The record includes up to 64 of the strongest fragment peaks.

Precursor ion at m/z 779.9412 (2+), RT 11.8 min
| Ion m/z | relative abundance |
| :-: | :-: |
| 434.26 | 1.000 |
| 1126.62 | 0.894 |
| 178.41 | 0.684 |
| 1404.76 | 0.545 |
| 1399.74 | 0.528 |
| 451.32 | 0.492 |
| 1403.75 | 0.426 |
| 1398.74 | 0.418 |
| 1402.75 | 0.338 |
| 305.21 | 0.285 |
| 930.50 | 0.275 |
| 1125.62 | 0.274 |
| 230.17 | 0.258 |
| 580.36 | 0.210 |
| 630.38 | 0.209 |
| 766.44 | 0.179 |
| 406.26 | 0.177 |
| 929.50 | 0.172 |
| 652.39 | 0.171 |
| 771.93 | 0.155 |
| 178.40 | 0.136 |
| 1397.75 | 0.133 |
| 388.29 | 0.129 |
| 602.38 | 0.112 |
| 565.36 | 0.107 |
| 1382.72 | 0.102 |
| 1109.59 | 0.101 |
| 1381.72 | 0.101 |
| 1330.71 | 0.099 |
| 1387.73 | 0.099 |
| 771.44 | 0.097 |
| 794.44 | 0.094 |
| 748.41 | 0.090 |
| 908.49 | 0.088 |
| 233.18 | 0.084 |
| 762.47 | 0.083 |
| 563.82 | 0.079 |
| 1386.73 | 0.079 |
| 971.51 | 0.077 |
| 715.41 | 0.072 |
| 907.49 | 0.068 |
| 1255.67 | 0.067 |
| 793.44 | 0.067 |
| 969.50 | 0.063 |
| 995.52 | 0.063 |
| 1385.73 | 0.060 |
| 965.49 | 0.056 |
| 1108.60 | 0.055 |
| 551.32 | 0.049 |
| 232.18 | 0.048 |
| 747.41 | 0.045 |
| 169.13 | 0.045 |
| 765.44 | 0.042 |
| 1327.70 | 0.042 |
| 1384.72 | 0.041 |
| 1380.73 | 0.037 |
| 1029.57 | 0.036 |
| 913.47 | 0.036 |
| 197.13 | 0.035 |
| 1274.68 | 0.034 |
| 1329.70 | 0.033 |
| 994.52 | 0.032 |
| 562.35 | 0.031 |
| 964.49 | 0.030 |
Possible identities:
  (tmtpro)-EPVYNSNK(tmtpro) 99%
Elemental formula: C57[13C]14H113N13[15N]4O21; Theoretical neutral mass: 1557.8648 Da; Mass error: +2.0 ppm; Matched intensity: 32%; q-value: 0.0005; Protein: Rho GTPase-activating protein 26 (ARHGAP26, Q9UNA1); Protein positions: 368-375; Measured neutral mass: 1557.868 Da; Stretches of unproven order: P2-V3
Matched peaks:
- y1, 451.32
- y2, 565.36
- y3, 652.39
- y4, 766.44
- y5, 929.50
- y7, 1125.62
- b1, 434.26
- b3, 630.38
- b4, 793.44
- b5, 907.49
- b6, 994.52
- y7-NH3, 1108.60
- a1, 406.26
- a3, 602.38
- a4, 765.44
- cleaved tag, 305.21

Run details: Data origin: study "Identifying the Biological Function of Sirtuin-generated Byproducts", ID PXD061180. Species: Homo sapiens. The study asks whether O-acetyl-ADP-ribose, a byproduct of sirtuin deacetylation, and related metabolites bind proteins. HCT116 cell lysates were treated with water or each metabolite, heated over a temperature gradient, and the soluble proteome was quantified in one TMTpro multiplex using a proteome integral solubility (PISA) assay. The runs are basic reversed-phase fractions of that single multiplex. The sample: strain: HCT116; material: cell lysate; extract: soluble fraction after 48-58 °C heat gradient; multiplexed treatments: water control, O-acetyl-ADP-ribose, ADP-ribose, nicotinamide, NAD, AMP (1 mM each). Digest: trypsin. Run on Orbitrap Fusion Lumos, fragmented with HCD.